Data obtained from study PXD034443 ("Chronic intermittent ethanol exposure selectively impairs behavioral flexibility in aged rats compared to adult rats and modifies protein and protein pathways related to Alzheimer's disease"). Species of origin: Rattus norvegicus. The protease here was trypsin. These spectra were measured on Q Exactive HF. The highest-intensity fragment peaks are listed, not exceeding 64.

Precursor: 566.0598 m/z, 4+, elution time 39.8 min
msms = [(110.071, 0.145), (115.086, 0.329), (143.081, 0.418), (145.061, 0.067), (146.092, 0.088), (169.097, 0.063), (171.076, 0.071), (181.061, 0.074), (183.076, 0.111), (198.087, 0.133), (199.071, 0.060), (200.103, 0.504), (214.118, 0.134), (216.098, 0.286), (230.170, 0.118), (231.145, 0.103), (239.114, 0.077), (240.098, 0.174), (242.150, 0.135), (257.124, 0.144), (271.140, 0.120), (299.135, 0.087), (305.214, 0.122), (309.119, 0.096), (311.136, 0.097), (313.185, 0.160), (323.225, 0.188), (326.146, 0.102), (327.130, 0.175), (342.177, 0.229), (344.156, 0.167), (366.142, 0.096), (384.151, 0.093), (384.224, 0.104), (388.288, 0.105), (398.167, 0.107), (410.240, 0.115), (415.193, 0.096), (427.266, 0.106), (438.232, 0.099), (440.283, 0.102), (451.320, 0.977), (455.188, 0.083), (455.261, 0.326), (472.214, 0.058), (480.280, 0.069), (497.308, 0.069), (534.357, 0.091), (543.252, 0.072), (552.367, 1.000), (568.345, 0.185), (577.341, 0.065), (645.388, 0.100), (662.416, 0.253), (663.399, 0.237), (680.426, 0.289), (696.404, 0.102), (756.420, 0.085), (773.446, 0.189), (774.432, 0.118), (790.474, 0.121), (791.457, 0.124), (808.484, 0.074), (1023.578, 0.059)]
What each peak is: 115.086 (a2) | 143.081 (b2) | 145.061 (internal-SG) | 198.087 (internal-QS-H2O) | 200.103 (internal-AQ) | 214.118 (b3) | 216.098 (internal-QS) | 242.150 (internal-QL) | 257.124 (internal-QQ) | 271.140 (internal-AAQ) | 305.214 (whole tag) | 313.185 (internal-AQL) | 326.146 (internal-QSQ-H2O) | 342.177 (b4) | 344.156 (internal-QSQ) | 384.224 (internal-AAQL) | 415.193 (internal-QSQA) | 427.266 (a5) | 438.232 (b5-NH3) | 451.320 (y1) | 455.261 (b5) | 534.357 (y2-H2O) | 552.367 (y2) | 568.345 (b6) | 662.416 (y3-H2O) | 663.399 (y3-NH3) | 680.426 (y3) | 696.404 (b7) | 790.474 (y4-H2O) | 791.457 (y4-NH3) | 808.484 (y4) | 1023.578 (y7)
ID: AAAQLLQSQAQQSGAQQTK[+304.2071]
Reliability: high
Formula: C88[13C]7H162N28[15N]2O33; Theoretical neutral mass: 2260.2096 Da; Precursor mass error: +0.2 ppm; Matched intensity: 69%; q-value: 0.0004; Species: Rattus norvegicus